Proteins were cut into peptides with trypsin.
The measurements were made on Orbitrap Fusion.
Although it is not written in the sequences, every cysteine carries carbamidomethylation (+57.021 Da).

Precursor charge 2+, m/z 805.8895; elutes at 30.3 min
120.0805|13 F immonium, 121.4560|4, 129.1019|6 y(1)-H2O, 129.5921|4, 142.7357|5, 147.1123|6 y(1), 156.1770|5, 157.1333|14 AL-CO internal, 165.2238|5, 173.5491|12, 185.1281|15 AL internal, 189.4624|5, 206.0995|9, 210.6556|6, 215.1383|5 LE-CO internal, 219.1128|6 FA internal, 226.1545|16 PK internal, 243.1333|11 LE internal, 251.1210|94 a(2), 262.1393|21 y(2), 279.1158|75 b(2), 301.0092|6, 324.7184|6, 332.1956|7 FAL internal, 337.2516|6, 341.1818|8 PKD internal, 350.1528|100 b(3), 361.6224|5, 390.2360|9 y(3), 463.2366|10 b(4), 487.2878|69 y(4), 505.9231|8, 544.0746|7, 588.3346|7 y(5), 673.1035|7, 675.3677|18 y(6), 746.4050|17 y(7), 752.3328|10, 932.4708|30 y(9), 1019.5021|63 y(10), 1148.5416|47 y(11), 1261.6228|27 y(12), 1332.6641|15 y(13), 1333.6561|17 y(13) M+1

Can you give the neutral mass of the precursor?
1609.764 Da, obtained as 2 × (m/z − 1.00728).

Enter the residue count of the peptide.
15 amino acid residues.

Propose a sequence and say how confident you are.
MFALESGEASTPKDK, 99%

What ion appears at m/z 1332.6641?
The peak at m/z 1332.6641 is the ion y(13), which here means the last 13 residues (ALESGEASTPKDK), charge 1+.

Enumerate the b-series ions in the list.
b2, b3 and b4.

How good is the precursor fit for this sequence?
We calculate m/z 805.8902, so the error is -0.8 ppm.